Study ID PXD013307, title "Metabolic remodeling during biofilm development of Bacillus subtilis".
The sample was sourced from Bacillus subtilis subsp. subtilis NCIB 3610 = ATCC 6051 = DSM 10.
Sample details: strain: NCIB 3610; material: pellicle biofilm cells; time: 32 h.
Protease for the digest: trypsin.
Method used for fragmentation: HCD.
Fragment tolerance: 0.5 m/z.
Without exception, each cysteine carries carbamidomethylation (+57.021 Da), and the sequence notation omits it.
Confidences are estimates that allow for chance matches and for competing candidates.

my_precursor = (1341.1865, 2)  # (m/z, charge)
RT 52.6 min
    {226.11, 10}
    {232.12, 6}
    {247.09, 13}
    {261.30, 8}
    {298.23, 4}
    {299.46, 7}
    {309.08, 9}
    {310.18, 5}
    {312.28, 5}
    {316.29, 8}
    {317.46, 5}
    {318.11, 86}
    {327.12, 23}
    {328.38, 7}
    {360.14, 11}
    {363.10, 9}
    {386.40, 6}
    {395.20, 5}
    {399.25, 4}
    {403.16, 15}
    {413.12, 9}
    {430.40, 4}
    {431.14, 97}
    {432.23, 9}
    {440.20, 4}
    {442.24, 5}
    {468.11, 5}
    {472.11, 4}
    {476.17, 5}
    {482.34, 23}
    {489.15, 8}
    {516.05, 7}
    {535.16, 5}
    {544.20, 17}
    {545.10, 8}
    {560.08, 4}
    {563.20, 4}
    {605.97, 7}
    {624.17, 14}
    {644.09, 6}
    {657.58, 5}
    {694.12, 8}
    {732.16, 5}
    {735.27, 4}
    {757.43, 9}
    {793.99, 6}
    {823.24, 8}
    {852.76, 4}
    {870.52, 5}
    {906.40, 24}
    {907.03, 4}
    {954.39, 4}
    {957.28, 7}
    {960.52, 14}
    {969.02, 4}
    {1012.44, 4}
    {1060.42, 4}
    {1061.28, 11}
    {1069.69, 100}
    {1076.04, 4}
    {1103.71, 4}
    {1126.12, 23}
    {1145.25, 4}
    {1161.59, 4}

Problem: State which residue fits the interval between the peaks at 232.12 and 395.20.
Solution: The separation is 163.08, consistent with tyrosine (Y) at residue mass 163.06.

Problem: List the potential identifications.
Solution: DMAILPQTPEAPSGLTVHELVSYGR (almost certain)

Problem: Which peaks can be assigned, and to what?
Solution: 232.12: y(2), 247.09: b(2), 318.11: b(3), 395.20: y(3), 403.16: a(4), 413.12: b(4)-H2O, 431.14: b(4), 432.23: b(4) isotope, 482.34: y(4), 544.20: b(5), 545.10: b(5) isotope, 563.20: y(5)-H2O, 694.12: y(6), 823.24: y(7), 870.52: b(8), 906.40: y(17) 2+, 960.52: y(8), 1069.69: y(20) 2+, 1126.12: y(21) 2+